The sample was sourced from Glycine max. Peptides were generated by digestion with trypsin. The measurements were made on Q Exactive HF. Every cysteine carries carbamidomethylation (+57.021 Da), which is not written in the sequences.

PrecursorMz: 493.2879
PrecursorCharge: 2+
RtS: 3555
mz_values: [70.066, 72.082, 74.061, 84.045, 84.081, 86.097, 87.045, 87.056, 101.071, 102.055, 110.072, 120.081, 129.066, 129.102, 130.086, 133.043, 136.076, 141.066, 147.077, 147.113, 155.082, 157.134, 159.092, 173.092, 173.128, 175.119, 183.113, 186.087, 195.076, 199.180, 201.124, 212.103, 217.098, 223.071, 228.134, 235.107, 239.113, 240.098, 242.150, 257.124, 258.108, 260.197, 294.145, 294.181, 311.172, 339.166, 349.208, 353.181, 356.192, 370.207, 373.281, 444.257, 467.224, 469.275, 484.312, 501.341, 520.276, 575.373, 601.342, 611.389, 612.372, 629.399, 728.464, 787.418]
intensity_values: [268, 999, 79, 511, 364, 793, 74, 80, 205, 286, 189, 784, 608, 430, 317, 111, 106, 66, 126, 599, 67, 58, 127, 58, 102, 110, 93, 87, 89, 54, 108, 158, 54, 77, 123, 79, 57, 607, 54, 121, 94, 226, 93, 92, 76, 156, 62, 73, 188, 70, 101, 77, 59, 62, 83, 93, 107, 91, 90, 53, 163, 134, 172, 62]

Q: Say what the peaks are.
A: [(72.082, "immonium V"), (84.045, "immonium E-H2O"), (84.081, "immonium K-NH3"), (86.097, "immonium L/I"), (101.071, "immonium Q"), (102.055, "a1"), (129.102, "y1-H2O"), (130.086, "y1-NH3"), (147.113, "y1"), (228.134, "int. QV"), (240.098, "b2-H2O"), (242.150, "int. QI"), (257.124, "int. QQ"), (258.108, "b2"), (260.197, "y2"), (339.166, "b3-H2O"), (356.192, "int. QVQ"), (370.207, "int. QQI"), (373.281, "y3"), (467.224, "b4-H2O"), (469.275, "int. VQQI"), (484.312, "y4-NH3"), (501.341, "y4"), (612.372, "y5-NH3"), (629.399, "y5"), (728.464, "y6")]

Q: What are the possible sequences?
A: EQVQQIIK 0.99

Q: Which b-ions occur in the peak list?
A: b2.

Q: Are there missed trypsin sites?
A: None.

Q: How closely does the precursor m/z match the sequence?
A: A theoretical m/z of 493.2875 puts the error at +0.9 ppm.